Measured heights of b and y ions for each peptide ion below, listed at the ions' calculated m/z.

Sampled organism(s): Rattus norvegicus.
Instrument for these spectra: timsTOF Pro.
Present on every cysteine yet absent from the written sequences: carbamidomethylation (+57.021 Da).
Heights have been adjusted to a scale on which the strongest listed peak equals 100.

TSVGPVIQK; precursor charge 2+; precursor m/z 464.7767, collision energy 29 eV
  641.398 (100) <y_6+>
  740.466 (43) <y_7+>
  584.377 (41) <y_5+>
  275.171 (30) <y_2+>
  345.177 (24) <b_4+>
  388.255 (20) <y_3+>
  827.499 (16) <y_8+>
  487.324 (13) <y_4+>
  541.298 (8) <b_6+>
  654.382 (7) <b_7+>

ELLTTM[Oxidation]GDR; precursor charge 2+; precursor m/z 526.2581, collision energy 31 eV
  696.298 (100) <y_6+>
  595.250 (96) <y_5+>
  347.167 (54) <y_3+>
  809.382 (50) <y_7+>
  494.203 (21) <y_4+>
  356.218 (19) <b_3+>
  243.134 (16) <b_2+>
  457.266 (14) <b_4+>
  922.466 (12) <y_8+>
  877.397 (9) <b_8+>

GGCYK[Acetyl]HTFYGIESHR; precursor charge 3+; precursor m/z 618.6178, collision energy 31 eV
  698.358 (100) <y_6+>
  528.253 (53) <y_4+>
  861.421 (37) <y_7+>
  790.386 (29) <y_12++>
  399.210 (28) <y_3+>
  708.855 (23) <y_11++>
  623.802 (22) <y_10++>
  608.250 (21) <b_5+>
  578.748 (19) <b_9++>
  607.258 (19) <b_10++>
  431.214 (18) <y_7++>
  663.800 (17) <b_11++>
  349.683 (16) <y_6++>
  641.337 (15) <y_5+>
  423.682 (14) <b_7++>
  846.356 (13) <b_7+>
  312.178 (13) <y_2+>
  497.216 (13) <b_8++>
  555.272 (12) <y_9++>
  504.749 (11) <y_8++>
  1008.490 (11) <y_8+>
  993.425 (11) <b_8+>
  728.322 (10) <b_12++>
  275.081 (10) <b_3+>
  745.309 (10) <b_6+>
  840.367 (9) <b_14++>
  870.402 (9) <y_13++>
  1246.596 (7) <y_10+>
  1156.488 (4) <b_9+>
  1326.594 (4) <b_11+>
  1213.510 (3) <b_10+>
  438.144 (3) <b_4+>
  1109.537 (1) <y_9+>

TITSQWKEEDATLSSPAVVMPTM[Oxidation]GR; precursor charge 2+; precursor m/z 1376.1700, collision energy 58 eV
  807.385 (100) <y_7+>
  1161.575 (69) <y_11+>
  577.276 (47) <y_5+>
  906.454 (42) <y_8+>
  708.317 (38) <y_6+>
  1533.776 (22) <y_15+>